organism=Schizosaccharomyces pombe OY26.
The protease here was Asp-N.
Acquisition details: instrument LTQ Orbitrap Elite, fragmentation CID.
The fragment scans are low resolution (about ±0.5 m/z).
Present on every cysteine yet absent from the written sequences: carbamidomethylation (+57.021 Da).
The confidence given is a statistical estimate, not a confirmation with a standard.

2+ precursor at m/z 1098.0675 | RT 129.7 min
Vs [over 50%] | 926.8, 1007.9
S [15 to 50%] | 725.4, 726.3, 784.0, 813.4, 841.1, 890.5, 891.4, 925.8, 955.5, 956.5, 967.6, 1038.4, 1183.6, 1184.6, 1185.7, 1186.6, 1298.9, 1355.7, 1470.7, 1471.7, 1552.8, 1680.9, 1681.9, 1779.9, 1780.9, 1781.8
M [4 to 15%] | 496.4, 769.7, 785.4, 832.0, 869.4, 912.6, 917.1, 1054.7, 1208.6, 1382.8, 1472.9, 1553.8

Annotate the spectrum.
725.4 y6+; 785.4 a8+; 813.4 b8+; 841.1 b16++; 890.5 b17++; 925.8 b18++; 955.5 y17++; 1007.9 b19++; 1054.7 b10+; 1183.6 b11+; 1184.6 b11+ 13C; 1355.7 b13+; 1382.8 y12+; 1470.7 b14+; 1471.7 b14+ 13C; 1552.8 y14+; 1553.8 y14+ 13C; 1680.9 b16+; 1681.9 b16+ 13C; 1779.9 b17+

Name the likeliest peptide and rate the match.
DGLPFIGIKLEDGDPIVAYY
Confidence in the match: very high

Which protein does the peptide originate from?
Probable DNA-directed RNA polymerase I subunit RPA2 (rpa2, Q9P7X8), residues 829 to 848.

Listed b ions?
b8, b10, b11, b13, b14, b16, b17, b18 and b19.

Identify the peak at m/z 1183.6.
That's b11+ at m/z 1183.6, in other words the first 11 residues (DGLPFIGIKLE), charge 1+.